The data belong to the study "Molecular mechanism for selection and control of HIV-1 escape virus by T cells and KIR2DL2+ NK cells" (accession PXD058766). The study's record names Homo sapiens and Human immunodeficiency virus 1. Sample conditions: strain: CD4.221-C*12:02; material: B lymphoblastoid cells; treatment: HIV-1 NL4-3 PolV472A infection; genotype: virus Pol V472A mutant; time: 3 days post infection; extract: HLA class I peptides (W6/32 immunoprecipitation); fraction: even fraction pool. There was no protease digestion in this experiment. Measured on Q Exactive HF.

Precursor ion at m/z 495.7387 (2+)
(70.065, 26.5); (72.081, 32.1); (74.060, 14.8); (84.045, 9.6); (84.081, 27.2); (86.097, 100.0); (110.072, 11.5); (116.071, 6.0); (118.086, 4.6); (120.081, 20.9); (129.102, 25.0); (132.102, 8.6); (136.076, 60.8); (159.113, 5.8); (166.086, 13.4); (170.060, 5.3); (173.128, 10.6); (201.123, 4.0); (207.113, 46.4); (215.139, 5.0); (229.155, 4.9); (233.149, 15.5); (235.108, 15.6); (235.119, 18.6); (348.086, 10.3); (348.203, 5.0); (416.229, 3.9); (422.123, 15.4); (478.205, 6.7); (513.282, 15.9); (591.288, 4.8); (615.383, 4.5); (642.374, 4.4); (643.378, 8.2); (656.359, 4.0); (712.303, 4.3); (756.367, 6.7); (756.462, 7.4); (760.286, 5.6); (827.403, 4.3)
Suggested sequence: YADQPHIF [99%]
Molecular formula: C47H63N11O13 | Precursor mass error: +2.2 ppm | Bonds covered: 6 of 7 | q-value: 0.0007 | Neutral mass: 989.463 Da
What each peak is: y1 (166.086), y3 (416.229), y4 (513.282), y6 (756.367), y7 (827.403), b2 (235.108), b6 (712.303), a2 (207.113), PH internal (235.119), PHI internal (348.203), DQPH internal (478.205), immonium P (70.065), immonium Q-NH3 (84.045), immonium L/I (86.097), immonium H (110.072), immonium F (120.081), immonium Y (136.076)